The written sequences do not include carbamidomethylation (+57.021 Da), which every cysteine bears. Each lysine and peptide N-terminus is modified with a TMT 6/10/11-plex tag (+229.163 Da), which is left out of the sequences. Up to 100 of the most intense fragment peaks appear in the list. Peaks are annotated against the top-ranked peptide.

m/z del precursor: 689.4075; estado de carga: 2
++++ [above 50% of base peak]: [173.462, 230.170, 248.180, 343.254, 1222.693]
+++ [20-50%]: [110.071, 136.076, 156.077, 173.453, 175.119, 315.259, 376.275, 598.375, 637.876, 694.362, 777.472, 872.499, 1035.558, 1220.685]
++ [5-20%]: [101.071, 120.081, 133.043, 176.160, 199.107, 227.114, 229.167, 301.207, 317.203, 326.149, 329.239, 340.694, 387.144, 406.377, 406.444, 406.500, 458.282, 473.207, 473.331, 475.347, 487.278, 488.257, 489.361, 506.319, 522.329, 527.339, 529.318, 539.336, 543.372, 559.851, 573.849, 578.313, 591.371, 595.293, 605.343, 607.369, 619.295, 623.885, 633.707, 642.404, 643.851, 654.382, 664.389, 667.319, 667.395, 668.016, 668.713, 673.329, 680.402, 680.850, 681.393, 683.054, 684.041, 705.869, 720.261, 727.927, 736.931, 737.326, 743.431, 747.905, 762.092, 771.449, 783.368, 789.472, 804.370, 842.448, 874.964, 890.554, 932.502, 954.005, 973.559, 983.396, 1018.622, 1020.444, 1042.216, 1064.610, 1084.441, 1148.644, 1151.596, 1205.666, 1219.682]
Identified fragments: 175.119 -> y(1) | 488.257 -> y(4) | 771.449 -> y(7) | 872.499 -> y(8) | 1035.558 -> y(9) | 343.254 -> b(1) | 506.319 -> b(2) | 607.369 -> b(3) | 664.389 -> b(4) | 777.472 -> b(5) | 890.554 -> b(6) | 1018.622 -> b(7) | 315.259 -> a(1) | 680.402 -> precursor-18^2+ | 101.071 -> Imm-Q | 136.076 -> Imm-Y | 230.170 -> whole tag
Matches:
  LYTGLIQGQR (99%)
Mods: only the fixed ones
Share of listed intensity explained: 30%
Cleavages seen: 8 of 9
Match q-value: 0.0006
Source protein: Methylmalonic aciduria type A protein, mitochondrial (MMAA, Q8IVH4)
Residues: 89-98
Taxon: Homo sapiens
Order not shown by the fragments: G8-Q9

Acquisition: The specimen is from Homo sapiens. Conditions of this sample: material: sperm from semen; clinical group: normal. Protease: trypsin. MS/MS on Orbitrap Fusion, fragmentation by HCD.